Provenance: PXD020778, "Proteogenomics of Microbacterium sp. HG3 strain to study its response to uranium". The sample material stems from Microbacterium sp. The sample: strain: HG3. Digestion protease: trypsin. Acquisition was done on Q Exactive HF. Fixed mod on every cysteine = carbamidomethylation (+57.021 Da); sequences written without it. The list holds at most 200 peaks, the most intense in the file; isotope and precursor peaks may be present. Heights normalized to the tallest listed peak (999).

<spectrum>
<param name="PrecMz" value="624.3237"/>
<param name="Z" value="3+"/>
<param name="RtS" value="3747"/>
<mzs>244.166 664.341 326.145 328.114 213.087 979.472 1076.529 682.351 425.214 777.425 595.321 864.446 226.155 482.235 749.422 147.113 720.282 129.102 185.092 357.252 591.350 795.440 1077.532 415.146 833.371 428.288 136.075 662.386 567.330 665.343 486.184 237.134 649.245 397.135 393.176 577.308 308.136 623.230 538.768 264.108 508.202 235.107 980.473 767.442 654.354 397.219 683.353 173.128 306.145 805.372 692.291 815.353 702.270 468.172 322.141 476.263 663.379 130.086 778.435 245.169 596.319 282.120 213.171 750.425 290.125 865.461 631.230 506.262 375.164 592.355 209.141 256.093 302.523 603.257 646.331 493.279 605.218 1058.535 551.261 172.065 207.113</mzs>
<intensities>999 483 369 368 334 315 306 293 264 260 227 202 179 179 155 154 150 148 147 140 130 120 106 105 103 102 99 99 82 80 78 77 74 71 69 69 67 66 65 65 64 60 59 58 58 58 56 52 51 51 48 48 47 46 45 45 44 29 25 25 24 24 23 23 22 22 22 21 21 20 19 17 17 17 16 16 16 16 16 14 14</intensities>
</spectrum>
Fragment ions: 129.102 y1-H2O | 130.086 y1-NH3 | 136.075 Imm-Y | 147.113 y1 | 185.092 int. PD-CO | 207.113 int. AY-CO | 209.141 int. HV-CO | 213.087 int. PD | 226.155 y2-H2O | 235.107 int. AY | 237.134 int. HV | 244.166 y2 | 245.169 y2 isotope | 306.145 int. AYA | 308.136 b3-H2O | 322.141 int. SAY | 326.145 b3 | 328.114 int. PDD | 357.252 y3 | 393.176 int. SAYA | 397.219 a4 | 415.146 int. PDDS | 425.214 b4 | 428.288 y4 | 482.235 b5 | 486.184 int. PDDSA | 538.768 y10++ | 577.308 b6-H2O | 591.350 y5 | 592.355 y5 isotope | 595.321 b6 | 596.319 b6 isotope | 649.245 int. PDDSAY | 654.354 a7 | 662.386 y6 | 664.341 b7-H2O | 665.343 b7-H2O isotope | 682.351 b7 | 683.353 b7 isotope | 749.422 y7 | 750.425 y7 isotope | 767.442 a8 | 777.425 b8-H2O | 778.435 b8-H2O isotope | 795.440 b8 | 864.446 y8 | 979.472 y9 | 980.473 y9 isotope | 1076.529 y10 | 1077.532 y10 isotope
Potential peptides:
* STHVGLSLPDDSAYALPK | 99%
Mods: none
Intensity explained: 85%
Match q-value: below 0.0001
Order taken from the database: S1-H3